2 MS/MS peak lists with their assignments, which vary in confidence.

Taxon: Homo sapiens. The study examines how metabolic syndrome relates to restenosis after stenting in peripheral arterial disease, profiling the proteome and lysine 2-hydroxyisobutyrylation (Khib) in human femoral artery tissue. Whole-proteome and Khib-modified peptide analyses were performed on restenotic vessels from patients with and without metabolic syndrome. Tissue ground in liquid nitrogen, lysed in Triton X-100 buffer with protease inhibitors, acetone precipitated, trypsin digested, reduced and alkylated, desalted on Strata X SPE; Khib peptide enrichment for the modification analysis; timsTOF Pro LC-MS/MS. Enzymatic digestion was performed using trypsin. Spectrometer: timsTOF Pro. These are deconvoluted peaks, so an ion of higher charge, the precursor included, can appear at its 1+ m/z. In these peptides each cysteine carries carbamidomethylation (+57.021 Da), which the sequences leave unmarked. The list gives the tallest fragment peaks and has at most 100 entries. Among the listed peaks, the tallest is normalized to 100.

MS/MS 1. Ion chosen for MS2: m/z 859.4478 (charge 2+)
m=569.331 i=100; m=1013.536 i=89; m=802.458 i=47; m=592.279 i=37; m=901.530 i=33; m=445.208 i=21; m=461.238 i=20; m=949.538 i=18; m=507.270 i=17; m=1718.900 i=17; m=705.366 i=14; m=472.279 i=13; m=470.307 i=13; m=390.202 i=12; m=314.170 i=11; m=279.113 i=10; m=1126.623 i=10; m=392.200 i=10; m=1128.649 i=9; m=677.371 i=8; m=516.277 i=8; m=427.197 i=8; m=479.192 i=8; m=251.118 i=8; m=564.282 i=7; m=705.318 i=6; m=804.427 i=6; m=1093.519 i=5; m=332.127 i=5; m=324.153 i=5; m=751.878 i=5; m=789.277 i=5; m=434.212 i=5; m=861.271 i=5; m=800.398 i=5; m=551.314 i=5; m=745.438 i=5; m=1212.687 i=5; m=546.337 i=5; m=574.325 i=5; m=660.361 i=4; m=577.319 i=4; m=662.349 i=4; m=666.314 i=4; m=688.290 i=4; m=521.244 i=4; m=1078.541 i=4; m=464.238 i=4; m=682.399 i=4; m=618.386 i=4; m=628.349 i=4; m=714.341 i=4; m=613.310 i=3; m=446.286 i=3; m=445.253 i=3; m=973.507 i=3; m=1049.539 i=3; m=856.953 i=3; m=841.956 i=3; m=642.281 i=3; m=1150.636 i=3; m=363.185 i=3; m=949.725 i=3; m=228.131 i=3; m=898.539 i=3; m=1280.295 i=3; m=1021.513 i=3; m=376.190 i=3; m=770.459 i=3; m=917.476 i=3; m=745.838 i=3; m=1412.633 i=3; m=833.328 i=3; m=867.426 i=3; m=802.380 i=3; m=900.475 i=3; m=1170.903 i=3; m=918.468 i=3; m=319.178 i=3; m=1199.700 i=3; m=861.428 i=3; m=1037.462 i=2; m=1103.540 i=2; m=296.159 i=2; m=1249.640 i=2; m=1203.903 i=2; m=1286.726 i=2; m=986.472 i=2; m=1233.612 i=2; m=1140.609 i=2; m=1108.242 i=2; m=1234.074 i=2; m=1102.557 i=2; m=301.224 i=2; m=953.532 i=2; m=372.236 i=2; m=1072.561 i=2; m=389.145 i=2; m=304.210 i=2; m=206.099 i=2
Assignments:
y4 472.279
y5 +P 569.331
y9 1013.536
y9^2 507.270
y10 +I 1126.623
b2 +MF 279.113
b3 +L 392.200
b4 +E 521.244
b5 +A 592.279
b6 +I 705.366
y5-H2O 551.314
y9-CH4SO 949.538
a2 251.118
a5 564.282
a6 677.371
LEA-H2O internal 296.159
LEA internal 314.170
PPE internal 324.153
PM(+15.99)S internal 332.127
FLE internal 390.202
FLEA internal 461.238
Assignment: MFLEAIPM(+15.99)SIPPEVK
Estimated probability: 60%
Runners-up: MFLEAIP(+15.99)MSIPPEVK, 40%
Protein's organism: Homo sapiens
Precursor neutral mass: 1716.881 Da

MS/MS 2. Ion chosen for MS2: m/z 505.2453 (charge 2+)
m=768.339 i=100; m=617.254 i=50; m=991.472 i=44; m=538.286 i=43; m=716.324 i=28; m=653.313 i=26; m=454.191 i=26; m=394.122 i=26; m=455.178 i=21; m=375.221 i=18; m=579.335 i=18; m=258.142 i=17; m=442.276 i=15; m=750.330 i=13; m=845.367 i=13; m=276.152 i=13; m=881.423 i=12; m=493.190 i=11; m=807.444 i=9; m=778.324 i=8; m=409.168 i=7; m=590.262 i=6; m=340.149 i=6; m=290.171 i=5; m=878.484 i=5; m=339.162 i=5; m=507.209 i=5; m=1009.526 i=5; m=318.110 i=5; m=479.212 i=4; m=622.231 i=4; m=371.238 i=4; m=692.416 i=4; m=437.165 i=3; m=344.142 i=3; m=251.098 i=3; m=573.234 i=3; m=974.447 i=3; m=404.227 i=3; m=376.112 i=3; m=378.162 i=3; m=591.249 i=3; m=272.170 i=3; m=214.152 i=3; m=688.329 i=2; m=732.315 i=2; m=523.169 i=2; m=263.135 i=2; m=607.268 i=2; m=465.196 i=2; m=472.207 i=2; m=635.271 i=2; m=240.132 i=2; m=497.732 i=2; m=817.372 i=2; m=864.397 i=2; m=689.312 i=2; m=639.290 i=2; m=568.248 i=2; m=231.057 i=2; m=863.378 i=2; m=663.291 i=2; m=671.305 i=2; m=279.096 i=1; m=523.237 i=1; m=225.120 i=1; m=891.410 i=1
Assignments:
y2 +EK 276.152
y3 +V 375.221
y4 +Y 538.286
y5 +D 653.313
y6 +N(+0.98) 768.339
y7 +I 881.423
b4 472.207
b5 +Y 635.271
b7 +VE 863.378
y2-H2O 258.142
y6-H2O 750.330
y7-NH3 864.397
b2-NH3 225.120
b3-H2O 339.162
b3-NH3 340.149
b4-H2O 454.191
b4-NH3 455.178
b5-H2O 617.254
b6-H2O 716.324
b7-H2O 845.367
a2 214.152
a5 607.268
DY internal 279.096
IN(+0.98)D internal 344.142
DYV internal 378.162
N(+0.98)DY internal 394.122
N(+0.98)DYV internal 493.190
IN(+0.98)DY internal 507.209
Assignment: QIN(+0.98)DYVEK
Estimated probability: 99%
PTMs: deamidation on N3
Intensity explained: 70%
Protein's organism: Homo sapiens
Precursor neutral mass: 1008.476 Da
Order taken from the database: none